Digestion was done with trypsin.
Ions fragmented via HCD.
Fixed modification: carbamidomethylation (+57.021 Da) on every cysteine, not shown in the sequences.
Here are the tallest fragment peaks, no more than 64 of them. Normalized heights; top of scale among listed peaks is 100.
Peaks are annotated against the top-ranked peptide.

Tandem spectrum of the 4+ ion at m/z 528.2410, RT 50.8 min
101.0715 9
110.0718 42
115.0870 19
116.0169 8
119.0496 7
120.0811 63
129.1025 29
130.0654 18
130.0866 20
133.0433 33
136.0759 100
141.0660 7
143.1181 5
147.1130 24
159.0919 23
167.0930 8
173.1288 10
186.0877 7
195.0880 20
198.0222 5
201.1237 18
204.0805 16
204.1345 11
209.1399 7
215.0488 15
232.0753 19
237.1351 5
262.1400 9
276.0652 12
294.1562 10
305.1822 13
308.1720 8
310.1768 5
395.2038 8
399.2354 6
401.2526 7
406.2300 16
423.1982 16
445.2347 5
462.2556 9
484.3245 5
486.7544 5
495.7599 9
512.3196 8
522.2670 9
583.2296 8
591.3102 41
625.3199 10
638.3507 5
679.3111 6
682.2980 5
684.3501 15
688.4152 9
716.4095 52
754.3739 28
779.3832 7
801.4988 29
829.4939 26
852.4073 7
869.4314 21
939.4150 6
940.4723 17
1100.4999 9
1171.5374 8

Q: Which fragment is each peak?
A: 147.1130 -> y1, 310.1768 -> y2, 684.3501 -> y5, 869.4314 -> y7, 940.4723 -> y8, 1100.4999 -> y9, 1171.5374 -> y10, 679.3111 -> y11^2+, 232.0753 -> b2, 939.4150 -> b8, 129.1025 -> y1-H2O, 130.0866 -> y1-NH3, 852.4073 -> y7-NH3, 204.0805 -> a2, 294.1562 -> GHV internal, 308.1720 -> LGH internal, 423.1982 -> DLGH internal, 110.0718 -> immonium H, 133.0433 -> immonium C(cam), 136.0759 -> immonium Y, 159.0919 -> immonium W

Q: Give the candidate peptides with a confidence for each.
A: ACDLGHVWACANASRMYK [confident]
Looks chimeric with: LREIFGLYGQTTGK [z=3] - 204.1345 -> y2, 305.1822 -> y3, 399.2354 -> b3, 406.2300 -> y4, 512.3196 -> b4, 591.3102 -> y6, 716.4095 -> b6, 754.3739 -> y7, 829.4939 -> b7